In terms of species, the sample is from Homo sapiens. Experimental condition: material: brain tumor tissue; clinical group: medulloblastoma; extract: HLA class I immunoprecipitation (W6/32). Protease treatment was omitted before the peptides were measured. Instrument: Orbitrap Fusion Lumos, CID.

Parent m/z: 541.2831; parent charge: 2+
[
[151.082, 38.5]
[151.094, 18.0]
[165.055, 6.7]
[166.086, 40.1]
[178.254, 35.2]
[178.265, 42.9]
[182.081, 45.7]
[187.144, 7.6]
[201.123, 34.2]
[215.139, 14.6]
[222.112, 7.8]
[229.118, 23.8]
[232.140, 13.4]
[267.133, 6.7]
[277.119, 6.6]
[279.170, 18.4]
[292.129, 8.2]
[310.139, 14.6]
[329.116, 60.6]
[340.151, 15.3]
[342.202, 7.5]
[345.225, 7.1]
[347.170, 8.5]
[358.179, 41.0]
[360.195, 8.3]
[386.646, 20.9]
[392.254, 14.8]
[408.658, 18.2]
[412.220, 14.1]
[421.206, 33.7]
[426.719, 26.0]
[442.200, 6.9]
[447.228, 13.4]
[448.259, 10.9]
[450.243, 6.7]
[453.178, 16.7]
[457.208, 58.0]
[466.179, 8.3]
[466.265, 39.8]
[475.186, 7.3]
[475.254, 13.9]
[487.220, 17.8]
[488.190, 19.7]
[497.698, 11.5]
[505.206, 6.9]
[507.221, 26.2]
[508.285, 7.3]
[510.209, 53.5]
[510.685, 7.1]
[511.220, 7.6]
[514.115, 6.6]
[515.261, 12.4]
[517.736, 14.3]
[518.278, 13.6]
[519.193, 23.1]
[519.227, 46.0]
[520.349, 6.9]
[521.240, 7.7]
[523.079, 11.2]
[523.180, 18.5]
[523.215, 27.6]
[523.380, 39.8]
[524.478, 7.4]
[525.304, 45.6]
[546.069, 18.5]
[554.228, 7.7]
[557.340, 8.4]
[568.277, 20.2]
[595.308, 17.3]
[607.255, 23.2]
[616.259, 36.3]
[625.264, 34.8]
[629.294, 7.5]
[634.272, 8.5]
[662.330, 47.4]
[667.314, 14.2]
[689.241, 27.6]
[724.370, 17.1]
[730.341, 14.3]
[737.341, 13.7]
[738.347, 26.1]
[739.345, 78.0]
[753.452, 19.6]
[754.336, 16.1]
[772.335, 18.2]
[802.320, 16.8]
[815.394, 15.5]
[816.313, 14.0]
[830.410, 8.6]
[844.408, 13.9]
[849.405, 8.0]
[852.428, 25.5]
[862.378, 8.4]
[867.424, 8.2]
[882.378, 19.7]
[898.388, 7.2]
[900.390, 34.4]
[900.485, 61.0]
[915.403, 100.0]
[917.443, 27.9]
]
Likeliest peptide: TILSQPLM(ox)Y
Probability correct: 0.90
PTMs: oxidation on M8; Error: -0.8 ppm; Source protein: Mitochondrial carrier homolog 2 (MTCH2, Q9Y6C9); Location: 15-23; Protein's organism: Homo sapiens; Observed mass: 1080.552 Da
Marked peaks: 182.081 [y(1)], 329.116 [y(2)], 442.200 [y(3)], 667.314 [y(5)], 754.336 [y(6)], 867.424 [y(7)], 215.139 [b(2)], 753.452 [b(7)], 900.485 [b(8)], 475.254 [y(4)-CH4SO], 521.240 [y(4)-H2O], 525.304 [b(5)-H2O], 187.144 [a(2)]
Looks chimeric with: GFM(ox)TTAFQY, 2+, precursor 541.24. Ions: 310.139 [y(2)], 453.178 [b(4)], 457.208 [y(3)], 554.228 [b(5)], 625.264 [b(6)], 629.294 [y(5)], 730.341 [y(6)], 772.335 [b(7)], 900.390 [b(8)]